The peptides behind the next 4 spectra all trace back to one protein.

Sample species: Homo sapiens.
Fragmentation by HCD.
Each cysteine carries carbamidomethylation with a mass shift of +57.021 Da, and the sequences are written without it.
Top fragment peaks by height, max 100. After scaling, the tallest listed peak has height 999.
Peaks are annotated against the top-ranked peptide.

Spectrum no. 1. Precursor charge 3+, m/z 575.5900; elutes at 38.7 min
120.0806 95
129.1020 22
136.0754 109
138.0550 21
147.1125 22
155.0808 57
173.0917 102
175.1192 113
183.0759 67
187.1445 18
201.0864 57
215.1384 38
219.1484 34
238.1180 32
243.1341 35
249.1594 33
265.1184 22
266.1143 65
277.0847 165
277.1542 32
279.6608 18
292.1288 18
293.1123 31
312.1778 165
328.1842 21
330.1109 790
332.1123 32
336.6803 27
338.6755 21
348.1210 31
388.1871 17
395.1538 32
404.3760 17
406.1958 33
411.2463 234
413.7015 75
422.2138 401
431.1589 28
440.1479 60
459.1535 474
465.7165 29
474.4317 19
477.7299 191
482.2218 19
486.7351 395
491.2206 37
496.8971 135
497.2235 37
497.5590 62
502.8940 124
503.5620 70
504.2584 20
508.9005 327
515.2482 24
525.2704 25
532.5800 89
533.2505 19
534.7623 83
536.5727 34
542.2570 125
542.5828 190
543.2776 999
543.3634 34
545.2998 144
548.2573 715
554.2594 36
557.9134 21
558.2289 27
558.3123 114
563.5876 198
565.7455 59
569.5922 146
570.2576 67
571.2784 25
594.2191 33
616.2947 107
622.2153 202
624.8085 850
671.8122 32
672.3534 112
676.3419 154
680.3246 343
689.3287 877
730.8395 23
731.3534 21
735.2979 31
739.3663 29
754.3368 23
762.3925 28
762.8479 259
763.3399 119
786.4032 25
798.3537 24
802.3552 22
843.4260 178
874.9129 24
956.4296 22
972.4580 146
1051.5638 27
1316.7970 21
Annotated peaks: 543.28 (y9^2+), 689.33 (y11^2+), 624.81 (y10^2+), 330.11 (b3-H2O), 459.15 (b4-H2O), 422.21 (y7^2+), 486.74 (y8^2+), 680.32 (y11-H2O^2+), 508.90 (y12^3+), 762.85 (y12^2+), 411.25 (y3), 622.22 (b5-H2O), 477.73 (y8-H2O^2+), 843.43 (y7), 277.08 (internal-M(+15.99)E), 312.18 (y2), 569.59 (precursor-H2O^3+), 972.46 (y8), 558.31 (y4), 175.12 (y1), 672.35 (y5), 136.08 (imm Y), 616.29 (y10-NH3^2+), 173.09 (a2), 120.08 (imm F), 532.58 (y13^3+), 534.76 (y9-NH3^2+), 413.70 (y7-NH3^2+), 183.08 (b2-H2O), 440.15 (internal-M(+15.99)EY), 201.09 (b2), 215.14 (internal-LE-CO), 554.26 (precursor-CH4SO^3+), 243.13 (internal-LE), 406.20 (internal-EYL), 249.16 (internal-YL-CO), 277.15 (internal-YL), 348.12 (b3), 735.30 (b6-H2O), 293.11 (internal-EY), 336.68 (y5^2+), 786.40 (y6), 754.34 (y12-NH3^2+), 265.12 (internal-EY-CO), 279.66 (y4^2+), 388.19 (internal-EYL-H2O)
Best match: EAM(+15.99)EYLEGNNFVHR
Posterior probability: 90%

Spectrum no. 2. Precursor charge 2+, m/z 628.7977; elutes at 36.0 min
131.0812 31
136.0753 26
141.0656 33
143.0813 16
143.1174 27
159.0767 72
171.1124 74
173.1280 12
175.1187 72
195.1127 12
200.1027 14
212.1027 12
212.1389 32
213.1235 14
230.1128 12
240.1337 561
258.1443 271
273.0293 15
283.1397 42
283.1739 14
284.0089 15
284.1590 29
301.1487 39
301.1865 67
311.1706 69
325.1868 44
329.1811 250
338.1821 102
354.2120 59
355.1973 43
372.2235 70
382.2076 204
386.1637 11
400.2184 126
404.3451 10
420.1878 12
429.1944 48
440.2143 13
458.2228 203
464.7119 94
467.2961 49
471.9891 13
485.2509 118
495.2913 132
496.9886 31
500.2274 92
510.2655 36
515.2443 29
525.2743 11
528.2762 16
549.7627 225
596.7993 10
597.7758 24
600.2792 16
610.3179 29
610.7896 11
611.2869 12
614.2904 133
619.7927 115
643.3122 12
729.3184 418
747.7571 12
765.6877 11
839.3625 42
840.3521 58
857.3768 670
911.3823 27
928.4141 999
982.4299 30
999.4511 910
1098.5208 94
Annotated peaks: 928.41 (y7), 999.45 (y8), 857.38 (y6), 240.13 (b3-H2O), 729.32 (y5), 258.14 (b3), 329.18 (b4), 549.76 (y9^2+), 382.21 (b5-H2O), 614.29 (y4), 400.22 (b5), 485.25 (y3), 619.79 (precursor-H2O^2+), 338.18 (y2), 464.71 (y7^2+), 1098.52 (y9), 500.23 (y8^2+), 171.11 (internal-VA), 175.12 (y1), 159.08 (b2), 372.22 (a5), 311.17 (b4-H2O), 301.19 (a4), 840.35 (y6-NH3), 429.19 (y6^2+), 839.36 (y6-H2O), 510.27 (b6-H2O), 141.07 (b2-H2O), 131.08 (a2), 982.43 (y8-NH3), 911.38 (y7-NH3), 143.12 (internal-VA-CO), 136.08 (imm Y), 143.08 (internal-AA), 528.28 (b6), 200.10 (internal-AQ), 420.19 (y6-H2O^2+), 386.16 (internal-AAQD)
Best match: GTVAAQDEFYR
Posterior probability: 99%

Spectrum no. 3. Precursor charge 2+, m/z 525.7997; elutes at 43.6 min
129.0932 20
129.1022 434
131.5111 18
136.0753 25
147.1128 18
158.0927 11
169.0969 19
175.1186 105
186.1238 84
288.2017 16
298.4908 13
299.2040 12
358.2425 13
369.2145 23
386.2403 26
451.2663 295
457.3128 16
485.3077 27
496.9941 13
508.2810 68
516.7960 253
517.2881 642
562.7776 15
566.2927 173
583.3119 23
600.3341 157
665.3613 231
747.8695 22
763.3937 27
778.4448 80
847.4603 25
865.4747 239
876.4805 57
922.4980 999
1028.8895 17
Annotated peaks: 922.50 (y8), 517.29 (precursor-NH3^2+), 451.27 (y3), 516.80 (precursor-H2O^2+), 865.47 (y7), 665.36 (y5), 566.29 (y4), 600.33 (b6), 175.12 (y1), 186.12 (b2), 778.44 (y6), 876.48 (b8), 485.31 (b5), 763.39 (b7), 386.24 (b4), 847.46 (y7-H2O), 136.08 (imm Y), 369.21 (b4-NH3), 583.31 (b6-NH3), 169.10 (b2-NH3), 457.31 (a5), 288.20 (y2), 358.24 (a4), 158.09 (y1-NH3)
Best match: KGSLVDYLR
Posterior probability: 99%

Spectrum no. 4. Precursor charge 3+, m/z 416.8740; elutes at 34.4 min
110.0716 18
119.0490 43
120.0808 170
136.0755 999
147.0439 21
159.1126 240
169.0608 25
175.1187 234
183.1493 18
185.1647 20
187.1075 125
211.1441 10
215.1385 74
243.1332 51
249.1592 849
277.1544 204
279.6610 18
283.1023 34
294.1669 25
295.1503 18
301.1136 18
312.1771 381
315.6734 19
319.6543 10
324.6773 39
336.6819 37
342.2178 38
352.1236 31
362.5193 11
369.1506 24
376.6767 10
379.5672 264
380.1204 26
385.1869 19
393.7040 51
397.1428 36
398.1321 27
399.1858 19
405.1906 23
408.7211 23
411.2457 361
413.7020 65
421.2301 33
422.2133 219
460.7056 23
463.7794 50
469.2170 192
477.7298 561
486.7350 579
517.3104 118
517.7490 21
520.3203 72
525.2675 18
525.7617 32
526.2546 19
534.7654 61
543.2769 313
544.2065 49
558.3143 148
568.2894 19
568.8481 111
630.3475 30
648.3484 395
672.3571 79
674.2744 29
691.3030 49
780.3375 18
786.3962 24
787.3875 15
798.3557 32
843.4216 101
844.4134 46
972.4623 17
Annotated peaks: 136.08 (imm Y), 249.16 (a2), 486.74 (y8^2+), 477.73 (y8-H2O^2+), 312.18 (y2), 411.25 (y3), 543.28 (y9^2+), 175.12 (y1), 422.21 (y7^2+), 277.15 (b2), 120.08 (imm F), 558.31 (y4), 843.42 (y7), 672.36 (y5), 215.14 (internal-LE-CO), 413.70 (y7-NH3^2+), 534.77 (y9-NH3^2+), 243.13 (internal-LE), 393.70 (y6^2+), 691.30 (b6), 336.68 (y5^2+), 283.10 (internal-EGN-H2O), 674.27 (b6-NH3), 294.17 (y2-H2O), 786.40 (y6), 385.19 (y6-NH3^2+), 301.11 (internal-EGN), 295.15 (y2-NH3), 279.66 (y4^2+), 110.07 (imm H), 972.46 (y8), 362.52 (y9^3+)
Best match: YLEGNNFVHR
Posterior probability: 99%

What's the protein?
Tyrosine-protein kinase CSK (CSK, P41240).

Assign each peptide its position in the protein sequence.
GTVAAQDEFYR (175-185), KGSLVDYLR (271-279), EAMEYLEGNNFVHR (300-313), YLEGNNFVHR (304-313).

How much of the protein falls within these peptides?
Coverage by residue: 34 of 450 (8%).